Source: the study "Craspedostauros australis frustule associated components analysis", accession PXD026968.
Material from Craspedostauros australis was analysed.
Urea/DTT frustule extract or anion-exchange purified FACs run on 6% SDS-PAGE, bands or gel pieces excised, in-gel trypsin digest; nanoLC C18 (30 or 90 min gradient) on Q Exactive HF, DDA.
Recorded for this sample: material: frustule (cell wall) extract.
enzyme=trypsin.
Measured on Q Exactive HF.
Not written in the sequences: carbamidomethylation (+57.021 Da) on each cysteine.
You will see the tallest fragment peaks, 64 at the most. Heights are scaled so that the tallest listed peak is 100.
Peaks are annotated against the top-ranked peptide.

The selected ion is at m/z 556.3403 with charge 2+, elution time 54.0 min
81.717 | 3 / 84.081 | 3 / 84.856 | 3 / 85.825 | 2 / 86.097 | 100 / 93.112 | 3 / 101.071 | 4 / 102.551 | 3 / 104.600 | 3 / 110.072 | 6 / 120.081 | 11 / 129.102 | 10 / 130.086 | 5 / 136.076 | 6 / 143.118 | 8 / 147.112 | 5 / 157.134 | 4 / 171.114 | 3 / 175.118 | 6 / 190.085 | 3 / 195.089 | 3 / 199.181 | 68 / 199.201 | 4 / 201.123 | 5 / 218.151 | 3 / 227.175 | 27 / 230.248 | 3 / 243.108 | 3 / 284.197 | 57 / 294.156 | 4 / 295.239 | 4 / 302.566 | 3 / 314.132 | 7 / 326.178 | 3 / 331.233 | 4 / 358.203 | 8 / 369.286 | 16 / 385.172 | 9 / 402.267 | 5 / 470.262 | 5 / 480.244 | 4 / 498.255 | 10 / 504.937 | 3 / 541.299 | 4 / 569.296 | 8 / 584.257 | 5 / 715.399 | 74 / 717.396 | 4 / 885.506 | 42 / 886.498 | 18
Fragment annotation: 84.081 imm(K-NH3), 86.097 imm(L/I), 129.102 y(1)-H2O, 130.086 y(1)-NH3, 143.118 int LG-CO, 147.112 y(1), 171.114 int LG, 199.181 a(2), 201.123 y(2)-NH3, 218.151 y(2), 227.175 b(2), 284.197 b(3), 314.132 int PTD, 331.233 y(3), 358.203 y(7) 2+, 385.172 int PTDA, 402.267 y(4), 498.255 int PTDAL, 569.296 int PTDALA, 715.399 y(7), 885.506 y(9)
Proposed peptide: LLGLPTDALAK
How sure: 99%
Close rivals: n/a
Modifications: none; Molecular formula: C51H90N12O15; Precursor mass error: +1.1 ppm; Bonds covered: 7 of 10; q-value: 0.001; Measured neutral mass: 1110.666 Da; Order not fixed by the main ion series: P5-D7